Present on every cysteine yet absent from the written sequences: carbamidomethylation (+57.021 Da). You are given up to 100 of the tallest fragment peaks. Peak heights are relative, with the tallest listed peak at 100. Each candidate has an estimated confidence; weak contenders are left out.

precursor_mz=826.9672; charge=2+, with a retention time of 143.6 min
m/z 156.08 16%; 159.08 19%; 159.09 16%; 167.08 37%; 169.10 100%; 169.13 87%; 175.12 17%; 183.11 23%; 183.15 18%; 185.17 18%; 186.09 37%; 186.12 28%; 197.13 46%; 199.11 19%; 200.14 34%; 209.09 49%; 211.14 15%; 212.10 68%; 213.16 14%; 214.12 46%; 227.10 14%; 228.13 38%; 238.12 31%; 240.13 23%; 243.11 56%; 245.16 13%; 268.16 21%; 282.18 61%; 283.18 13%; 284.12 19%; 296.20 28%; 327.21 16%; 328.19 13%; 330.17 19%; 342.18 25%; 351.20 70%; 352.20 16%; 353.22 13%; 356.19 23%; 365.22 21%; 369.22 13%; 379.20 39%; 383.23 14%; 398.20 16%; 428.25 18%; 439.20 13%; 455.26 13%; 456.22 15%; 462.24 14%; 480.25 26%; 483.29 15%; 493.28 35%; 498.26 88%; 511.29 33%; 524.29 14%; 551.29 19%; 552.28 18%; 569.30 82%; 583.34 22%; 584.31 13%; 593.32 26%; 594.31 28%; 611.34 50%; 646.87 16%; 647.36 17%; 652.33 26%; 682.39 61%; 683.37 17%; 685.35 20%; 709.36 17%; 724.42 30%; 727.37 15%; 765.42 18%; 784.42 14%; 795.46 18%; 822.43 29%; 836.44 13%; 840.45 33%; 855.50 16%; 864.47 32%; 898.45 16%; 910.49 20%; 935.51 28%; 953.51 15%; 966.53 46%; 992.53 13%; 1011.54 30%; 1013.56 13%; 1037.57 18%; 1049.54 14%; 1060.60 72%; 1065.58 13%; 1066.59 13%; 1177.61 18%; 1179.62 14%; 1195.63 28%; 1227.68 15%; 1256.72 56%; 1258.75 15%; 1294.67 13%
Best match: EPGLPVPVVITAFADK - 99%
Elemental formula: C78H125N17O22
Monoisotopic mass: 1651.9185 Da
Mass error: +0.8 ppm
Explained intensity: 16%
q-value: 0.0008
Precursor neutral mass: 1651.920 Da
Peptide ends: one end was not made by the enzyme
Identified fragments:
a2	199.11
b2-18	209.09
b2	227.10
b3	284.12
b4-18	379.20
y4-18	462.24
y4	480.25
y5	551.29
b6	593.32
y6	652.33
y7	765.42
y8	864.47
y10	1060.60
y12	1256.72

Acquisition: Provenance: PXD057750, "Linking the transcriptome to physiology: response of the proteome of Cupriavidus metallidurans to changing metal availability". The sample was prepared from Cupriavidus metallidurans CH34. The sample: medium: Tris-buffered mineral salt medium with sodium gluconate. Digested with trypsin. Spectra were acquired by HCD fragmentation; the instrument was Orbitrap Exploris 480.